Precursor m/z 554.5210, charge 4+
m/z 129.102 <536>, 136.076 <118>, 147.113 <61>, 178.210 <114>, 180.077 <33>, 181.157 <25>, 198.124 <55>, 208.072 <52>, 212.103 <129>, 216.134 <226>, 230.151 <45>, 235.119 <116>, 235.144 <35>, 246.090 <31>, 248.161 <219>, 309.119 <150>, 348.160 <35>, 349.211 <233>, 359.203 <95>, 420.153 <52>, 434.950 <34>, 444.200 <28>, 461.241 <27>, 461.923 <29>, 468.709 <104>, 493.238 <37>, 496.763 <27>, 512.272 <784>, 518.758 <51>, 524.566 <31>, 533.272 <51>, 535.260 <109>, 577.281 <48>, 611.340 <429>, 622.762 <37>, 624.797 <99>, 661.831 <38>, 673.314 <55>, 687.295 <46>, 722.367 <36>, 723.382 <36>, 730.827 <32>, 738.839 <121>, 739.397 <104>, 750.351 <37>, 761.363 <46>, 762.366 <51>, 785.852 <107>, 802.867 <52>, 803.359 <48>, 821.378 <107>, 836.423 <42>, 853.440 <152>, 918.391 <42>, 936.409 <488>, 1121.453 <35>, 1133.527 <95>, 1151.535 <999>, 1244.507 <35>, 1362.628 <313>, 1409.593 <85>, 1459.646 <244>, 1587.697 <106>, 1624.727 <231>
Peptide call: SKPHLKDDDDPNNQVYTTK
ID confidence: near certain, 99%
Modifications: none
Formula: C94H147N27O35
Calculated monoisotopic mass: 2214.0553 Da
Matched intensity: 67%
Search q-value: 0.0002
From protein: Ankyrin-1-like isoform X1 (LOC113497879, A0A7E5VYS0)
Species: Trichoplusia ni
Neutral mass: 2214.055 Da
Order not shown by the fragments: S1-K2, P3-D8
Interpreted peaks: 147.113 = y1; 248.161 = y2; 349.211 = y3; 512.272 = y4; 611.340 = y5; 739.397 = y6; 853.440 = y7; 216.134 = b2; 461.241 = b8²⁺; 518.758 = b9²⁺; 1151.535 = b10; 624.797 = b11²⁺; 1362.628 = b12; 738.839 = b13²⁺; 802.867 = b14²⁺; 129.102 = y1-H2O; 230.151 = y2-H2O; 722.367 = y6-NH3; 836.423 = y7-NH3; 198.124 = b2-H2O; 1133.527 = b10-H2O; 1459.646 = b13-NH3; 1587.697 = b14-NH3; 212.103 = PN internal; 235.119 = PH internal; 136.076 = immonium Y

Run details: Organisms in this study: Spodoptera frugiperda and Trichoplusia ni. Recorded for this sample: strain: High Five; material: cells; extract: tryptic peptides, high pH reversed-phase prefractionated; method: MaxQuant Andromeda peak list, HCD FTMS. For digestion, trypsin was used. The peak lists were processed by MaxQuant, which moves fragments of known charge to their 1+ m/z.